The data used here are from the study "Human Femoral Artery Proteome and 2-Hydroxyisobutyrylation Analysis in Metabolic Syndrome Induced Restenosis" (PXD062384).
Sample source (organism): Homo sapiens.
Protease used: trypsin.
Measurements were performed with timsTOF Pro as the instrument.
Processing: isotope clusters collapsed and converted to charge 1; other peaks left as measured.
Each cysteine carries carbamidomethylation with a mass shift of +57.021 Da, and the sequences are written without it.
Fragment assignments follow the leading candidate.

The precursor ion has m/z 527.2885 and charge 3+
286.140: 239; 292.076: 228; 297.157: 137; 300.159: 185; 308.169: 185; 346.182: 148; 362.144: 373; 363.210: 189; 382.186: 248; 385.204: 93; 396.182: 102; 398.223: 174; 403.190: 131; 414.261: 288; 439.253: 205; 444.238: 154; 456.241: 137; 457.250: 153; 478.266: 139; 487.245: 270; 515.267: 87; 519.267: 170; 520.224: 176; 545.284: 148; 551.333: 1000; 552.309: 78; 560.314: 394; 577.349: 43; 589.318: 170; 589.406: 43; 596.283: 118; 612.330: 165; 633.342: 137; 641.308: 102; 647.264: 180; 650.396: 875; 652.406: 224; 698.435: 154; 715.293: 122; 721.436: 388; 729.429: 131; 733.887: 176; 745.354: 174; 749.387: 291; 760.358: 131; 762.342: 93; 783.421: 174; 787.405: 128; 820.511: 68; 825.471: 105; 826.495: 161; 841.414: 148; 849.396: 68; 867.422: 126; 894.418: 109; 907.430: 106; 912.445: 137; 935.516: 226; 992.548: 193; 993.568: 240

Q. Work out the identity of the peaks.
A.
y5	551.333
y6	650.396
y7	721.436
internal LGD	286.140
y9	935.516
y10	992.548
internal AVH	308.169
y14²⁺	733.887
internal TML	346.182
b8-H2O	841.414
b9-H2O	912.445
b7	760.358
y8	820.511

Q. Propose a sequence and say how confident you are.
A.
#1 IETMLGDVAVAVHPK (near certain)

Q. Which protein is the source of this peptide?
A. Valine--tRNA ligase (VARS1, P26640), residues 538 to 552.

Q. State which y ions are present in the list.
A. y5, y6, y7, y8, y9, y10 and y14.

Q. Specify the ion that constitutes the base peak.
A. m/z 551.333 is identified as y5, representing the last 5 residues (AVHPK), charge 1+.

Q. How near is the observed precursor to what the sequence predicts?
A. Taking 527.2886 as the calculated m/z, the error equals -0.2 ppm.